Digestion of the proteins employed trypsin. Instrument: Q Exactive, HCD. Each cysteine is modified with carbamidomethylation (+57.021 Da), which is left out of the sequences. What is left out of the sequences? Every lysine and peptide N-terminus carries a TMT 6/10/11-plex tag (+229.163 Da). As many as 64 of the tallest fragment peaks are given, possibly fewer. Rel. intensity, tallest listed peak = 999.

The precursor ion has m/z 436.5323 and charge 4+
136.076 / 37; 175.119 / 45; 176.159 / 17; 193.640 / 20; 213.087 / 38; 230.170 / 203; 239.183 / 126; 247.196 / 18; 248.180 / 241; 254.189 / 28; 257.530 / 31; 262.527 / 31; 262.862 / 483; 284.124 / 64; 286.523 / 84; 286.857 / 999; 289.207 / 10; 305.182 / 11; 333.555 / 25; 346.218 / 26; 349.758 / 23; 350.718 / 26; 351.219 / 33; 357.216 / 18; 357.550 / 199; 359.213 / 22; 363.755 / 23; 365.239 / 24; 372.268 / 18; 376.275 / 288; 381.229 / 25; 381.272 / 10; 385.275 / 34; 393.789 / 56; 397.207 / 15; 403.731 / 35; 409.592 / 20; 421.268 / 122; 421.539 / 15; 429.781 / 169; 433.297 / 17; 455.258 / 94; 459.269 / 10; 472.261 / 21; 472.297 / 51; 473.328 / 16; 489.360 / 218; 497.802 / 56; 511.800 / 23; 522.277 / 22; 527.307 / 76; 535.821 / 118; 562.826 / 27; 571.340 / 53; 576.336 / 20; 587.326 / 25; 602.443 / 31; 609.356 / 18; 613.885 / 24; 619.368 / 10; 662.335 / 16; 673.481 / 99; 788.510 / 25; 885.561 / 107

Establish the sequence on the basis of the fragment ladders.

A precursor at m/z 436.5323 with charge 4+ means a neutral mass of 1742.100 Da.

y series, read from the C-terminus, starting from water plus a proton (19.018):
y1 376.275: +357.257 = K(+229.16)
y2 489.360: +113.085 = L/I
y3 602.443: +113.083 = L/I
y4 673.481: +71.038 = A
y5 788.510: +115.029 = D
y6 885.561: +97.051 = P
How far from the last y ion to MH+? 857.55 = a stretch that the mass alone does not identify

Reading, N- to C-terminus: [gap 857.55]PDALLK (unresolved stretches are given as masses). Mass does not tell L from I, so L stands for either.

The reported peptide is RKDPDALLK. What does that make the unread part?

(+229.16)-RK(+229.16)D weighs 857.549, for the gap of 857.55.
Total: 1742.102 Da calculated, 1742.100 Da from the precursor.

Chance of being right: 99%
Peak labels: 376.275: y1, 489.360: y2, 602.443: y3, 673.481: y4, 788.510: y5, 885.561: y6, 193.640: b1²⁺, 372.268: b2²⁺, 429.781: b3²⁺, 286.857: b3³⁺, 535.821: b5²⁺, 357.550: b5³⁺, 571.340: b6²⁺, 381.229: b6³⁺, 363.755: b2-NH3²⁺, 421.268: b3-NH3²⁺, 527.307: b5-NH3²⁺, 562.826: b6-NH3²⁺, 619.368: b7-NH3²⁺, 213.087: internal DP, 284.124: internal PDA, 397.207: internal PDAL, 230.170: cleaved tag